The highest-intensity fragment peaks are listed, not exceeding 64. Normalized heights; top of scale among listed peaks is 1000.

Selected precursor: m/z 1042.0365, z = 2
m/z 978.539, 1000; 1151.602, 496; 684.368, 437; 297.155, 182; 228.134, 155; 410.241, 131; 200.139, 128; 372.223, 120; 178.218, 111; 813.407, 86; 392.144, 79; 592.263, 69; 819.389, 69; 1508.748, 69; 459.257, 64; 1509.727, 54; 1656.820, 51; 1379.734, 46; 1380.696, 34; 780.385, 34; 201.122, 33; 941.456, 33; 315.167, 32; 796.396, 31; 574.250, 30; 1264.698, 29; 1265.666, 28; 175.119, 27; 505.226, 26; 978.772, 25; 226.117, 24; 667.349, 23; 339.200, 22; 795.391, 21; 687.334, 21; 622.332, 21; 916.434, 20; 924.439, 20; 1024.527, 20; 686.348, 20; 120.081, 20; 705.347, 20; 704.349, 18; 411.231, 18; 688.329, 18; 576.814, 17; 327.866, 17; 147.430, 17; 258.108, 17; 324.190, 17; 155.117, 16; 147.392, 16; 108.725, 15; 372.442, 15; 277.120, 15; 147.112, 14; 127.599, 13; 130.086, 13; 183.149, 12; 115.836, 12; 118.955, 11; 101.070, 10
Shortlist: {"NISLFEDLPLQEPQSPQK": "99%"}
Molecular formula: C93H147N23O31
Calculated mass: 2082.0633 Da
Error: -2.3 ppm
Share of listed intensity explained: 61%
Bonds covered: 12 of 17
Termini: one end was not made by the enzyme
Annotated peaks:
m/z 978.539, 1000 <unassigned>; 1151.602, 496 <y_10>; 684.368, 437 <y_6>; 297.155, 182 <b_3-H2O>; 228.134, 155 <b_2>; 410.241, 131 <b_4-H2O>; 200.139, 128 <a_2>; 372.223, 120 <y_3>; 178.218, 111 <unassigned>; 813.407, 86 <y_7>; 392.144, 79 <FED internal>; 592.263, 69 <unassigned>; 819.389, 69 <b_7>; 1508.748, 69 <y_13>; 459.257, 64 <y_4>; 1509.727, 54 <y_13 13C>; 1656.820, 51 <unassigned>; 1379.734, 46 <y_12>; 1380.696, 34 <unassigned>; 780.385, 34 <unassigned>; 201.122, 33 <IS internal>; 941.456, 33 <y_8>; 315.167, 32 <b_3>; 796.396, 31 <y_7-NH3>; 574.250, 30 <unassigned>; 1264.698, 29 <y_11>; 1265.666, 28 <unassigned>; 175.119, 27 <unassigned>; 505.226, 26 <LFED internal>; 978.772, 25 <unassigned>; 226.117, 24 <PQ internal>; 667.349, 23 <y_6-NH3>; 339.200, 22 <PLQ internal>; 795.391, 21 <y_7-H2O>; 687.334, 21 <b_6-NH3>; 622.332, 21 <unassigned>; 916.434, 20 <unassigned>; 924.439, 20 <y_8-NH3>; 1024.527, 20 <unassigned>; 686.348, 20 <b_6-H2O>; 120.081, 20 <imm. F>; 705.347, 20 <unassigned>; 704.349, 18 <b_6>; 411.231, 18 <b_4-NH3>; 688.329, 18 <b_6-NH3 13C>; 576.814, 17 <unassigned>; 327.866, 17 <unassigned>; 147.430, 17 <unassigned>; 258.108, 17 <QE internal>; 324.190, 17 <unassigned>; 155.117, 16 <unassigned>; 147.392, 16 <unassigned>; 108.725, 15 <unassigned>; 372.442, 15 <unassigned>; 277.120, 15 <FE internal>; 147.112, 14 <y_1>; 127.599, 13 <unassigned>; 130.086, 13 <y_1-NH3>; 183.149, 12 <unassigned>; 115.836, 12 <unassigned>; 118.955, 11 <unassigned>; 101.070, 10 <imm. Q>

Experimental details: Sample details: run type: standard; material: synthetic tryptic peptide pool. Spectra were acquired by HCD fragmentation; the instrument was Orbitrap Fusion ETD. Sample: chemically synthesised peptides.